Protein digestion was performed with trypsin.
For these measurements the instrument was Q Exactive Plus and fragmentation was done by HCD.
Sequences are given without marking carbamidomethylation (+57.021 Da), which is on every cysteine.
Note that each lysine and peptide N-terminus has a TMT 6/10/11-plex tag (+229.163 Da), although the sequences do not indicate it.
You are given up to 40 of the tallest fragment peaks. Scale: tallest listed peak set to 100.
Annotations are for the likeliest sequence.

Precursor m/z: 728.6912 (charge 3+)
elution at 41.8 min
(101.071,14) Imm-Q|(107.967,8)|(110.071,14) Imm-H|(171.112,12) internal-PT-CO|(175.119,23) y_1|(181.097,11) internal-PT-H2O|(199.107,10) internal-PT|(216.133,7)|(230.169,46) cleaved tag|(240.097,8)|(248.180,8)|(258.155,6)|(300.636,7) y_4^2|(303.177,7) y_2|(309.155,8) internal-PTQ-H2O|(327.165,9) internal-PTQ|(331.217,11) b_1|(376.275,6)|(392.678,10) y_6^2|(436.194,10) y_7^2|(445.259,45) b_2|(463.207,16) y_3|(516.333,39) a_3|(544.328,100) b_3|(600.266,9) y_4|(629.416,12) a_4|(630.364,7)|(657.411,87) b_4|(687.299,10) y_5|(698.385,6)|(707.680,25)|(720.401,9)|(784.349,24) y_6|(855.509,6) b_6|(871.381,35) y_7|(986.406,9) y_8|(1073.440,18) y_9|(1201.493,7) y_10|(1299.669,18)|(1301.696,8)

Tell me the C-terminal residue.
Arginine (R)

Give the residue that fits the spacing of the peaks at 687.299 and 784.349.
Gap 97.050: proline (P), residue mass 97.053.

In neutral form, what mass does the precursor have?
2183.052 Da. Working: subtract the proton mass 1.00728 from the m/z, then multiply by 3.

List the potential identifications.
{"TNVLPTQQSDSPSHCQR": 0.99}

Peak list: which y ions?
y1, y2, y3, y4, y5, y6, y7, y8, y9 and y10.

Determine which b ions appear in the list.
b1, b2, b3, b4 and b6.

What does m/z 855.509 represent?
m/z 855.509 is assigned as b_6, that is, the first 6 residues (TNVLPT), charge 1+.